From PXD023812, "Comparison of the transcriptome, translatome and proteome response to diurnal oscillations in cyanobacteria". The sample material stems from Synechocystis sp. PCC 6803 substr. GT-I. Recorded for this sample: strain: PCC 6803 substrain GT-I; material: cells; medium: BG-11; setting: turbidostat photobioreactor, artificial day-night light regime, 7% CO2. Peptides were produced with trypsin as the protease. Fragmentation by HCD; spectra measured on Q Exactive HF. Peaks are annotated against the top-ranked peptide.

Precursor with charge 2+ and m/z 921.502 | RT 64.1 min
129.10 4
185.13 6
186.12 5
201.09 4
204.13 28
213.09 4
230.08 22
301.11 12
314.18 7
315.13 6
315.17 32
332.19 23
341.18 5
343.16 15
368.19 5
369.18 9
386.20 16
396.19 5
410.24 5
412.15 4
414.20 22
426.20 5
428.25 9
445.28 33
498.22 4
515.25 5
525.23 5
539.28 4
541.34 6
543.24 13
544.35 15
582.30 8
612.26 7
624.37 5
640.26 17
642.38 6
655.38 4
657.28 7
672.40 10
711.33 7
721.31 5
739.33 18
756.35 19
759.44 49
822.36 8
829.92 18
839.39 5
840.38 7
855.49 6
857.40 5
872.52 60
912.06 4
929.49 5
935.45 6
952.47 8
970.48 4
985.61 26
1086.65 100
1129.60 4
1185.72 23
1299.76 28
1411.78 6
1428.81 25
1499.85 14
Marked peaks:
  129.10 y1-H2O
  185.13 internal LA
  186.12 y2-H2O
  201.09 internal AE
  204.13 y2
  230.08 b3
  314.18 y3-H2O
  315.13 internal AEN
  315.17 y3-NH3
  332.19 y3
  343.16 b4
  386.20 a5
  396.19 b5-H2O
  414.20 b5
  428.25 y4-NH3
  445.28 y4
  515.25 a6
  525.23 b6-H2O
  543.24 b6
  544.35 y5
  640.26 b7-NH3
  655.38 y6-NH3
  657.28 b7
  672.40 y6
  739.33 b8-NH3
  756.35 b8
  759.44 y7
  839.39 b9-H2O
  840.38 b9-NH3
  855.49 y8-NH3
  857.40 b9
  872.52 y8
  952.47 b10-H2O
  970.48 b10
  985.61 y9
  1086.65 y10
  1185.72 y11
  1299.76 y12
  1411.78 y13-NH3
  1428.81 y13
  1499.85 y14
Potential peptides:
#1 GGDLAENVTILSQVLQGK (very strong)
Modifications: none; Formula: C79H136N22O28; Calculated mass: 1840.9894 Da; Intensity explained: 83%; Backbone bonds with an ion: 14 of 17; Protein match: Anthranilate phosphoribosyltransferase (trpD, P73617); Position in protein: 274-291; Measured neutral mass: 1840.989 Da